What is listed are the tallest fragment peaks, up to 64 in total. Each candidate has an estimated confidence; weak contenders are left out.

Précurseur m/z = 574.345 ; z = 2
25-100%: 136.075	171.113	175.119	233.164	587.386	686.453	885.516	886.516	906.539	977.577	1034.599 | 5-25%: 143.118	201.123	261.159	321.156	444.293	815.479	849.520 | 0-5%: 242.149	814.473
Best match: IGAGYVTVLVR
Conf.: confident, 99%
Modifications: none; Elemental formula: C53H90N14O14; Monoisotopic mass: 1146.6761 Da; Share of listed intensity explained: 66%; Bonds covered: 7 of 10; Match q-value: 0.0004; Measured neutral mass: 1146.675 Da
Assigned peaks: imm. Y 136.075, a2 143.118, b2 171.113, y1 175.119, VT internal 201.123, b3 242.149, y5 587.386, y6 686.453, y7 849.520, y8 906.539, y9 977.577, y10 1034.599

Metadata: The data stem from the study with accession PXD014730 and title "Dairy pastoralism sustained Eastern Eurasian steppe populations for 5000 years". Sample conditions: organism: Homo sapiens (ancient); material: dental calculus; extract: demineralized, SP3 protein extraction. The peptides come from proteins digested with trypsin. Which instrument? Q Exactive.